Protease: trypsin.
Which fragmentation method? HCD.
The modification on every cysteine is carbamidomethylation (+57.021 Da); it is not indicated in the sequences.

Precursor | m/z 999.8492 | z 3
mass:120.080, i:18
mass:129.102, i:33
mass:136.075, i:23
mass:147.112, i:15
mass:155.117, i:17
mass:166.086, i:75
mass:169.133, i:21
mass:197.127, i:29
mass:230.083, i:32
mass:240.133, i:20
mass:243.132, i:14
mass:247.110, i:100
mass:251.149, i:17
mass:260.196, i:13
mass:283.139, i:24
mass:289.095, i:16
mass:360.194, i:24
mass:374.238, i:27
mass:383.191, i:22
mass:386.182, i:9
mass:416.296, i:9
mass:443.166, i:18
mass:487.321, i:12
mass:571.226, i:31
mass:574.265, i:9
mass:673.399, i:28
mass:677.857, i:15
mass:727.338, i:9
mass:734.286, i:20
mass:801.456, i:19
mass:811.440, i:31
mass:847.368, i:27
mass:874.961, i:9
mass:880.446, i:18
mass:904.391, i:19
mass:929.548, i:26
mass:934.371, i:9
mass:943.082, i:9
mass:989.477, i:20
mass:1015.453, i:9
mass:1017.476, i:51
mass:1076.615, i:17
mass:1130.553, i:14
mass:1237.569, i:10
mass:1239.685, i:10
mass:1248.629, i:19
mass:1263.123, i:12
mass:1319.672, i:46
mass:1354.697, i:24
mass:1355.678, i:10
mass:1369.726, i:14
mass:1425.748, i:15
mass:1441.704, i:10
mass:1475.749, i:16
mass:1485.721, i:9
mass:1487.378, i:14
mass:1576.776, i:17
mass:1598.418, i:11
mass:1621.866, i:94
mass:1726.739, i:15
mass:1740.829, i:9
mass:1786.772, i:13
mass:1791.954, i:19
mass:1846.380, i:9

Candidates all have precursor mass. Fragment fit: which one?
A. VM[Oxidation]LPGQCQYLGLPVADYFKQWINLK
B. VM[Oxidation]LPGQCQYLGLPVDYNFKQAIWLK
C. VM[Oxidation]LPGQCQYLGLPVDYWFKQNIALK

Option A. b and y ions matched: 18 for A, 9 for B and 9 for C.

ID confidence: 99%
Assignments:
F immonium: 120.080
y1-H2O: 129.102
Y immonium: 136.075
y1: 147.112
int(PV-CO): 169.133
int(PV): 197.127
b2: 247.110
y2: 260.196
int(PGQ): 283.139
int(QC): 289.095
b3: 360.194
y3: 374.238
int(PVAD): 383.191
int(PGQC): 443.166
y4: 487.321
int(PGQCQ): 571.226
y5: 673.399
y10^2: 677.857
int(PGQCQY): 734.286
y6: 801.456
y13^2: 811.440
y7: 929.548
y8: 1076.615
y9: 1239.685
y22^2: 1319.672
y10: 1354.697
y11: 1425.748
y13: 1621.866
b16-H2O: 1740.829
y15: 1791.954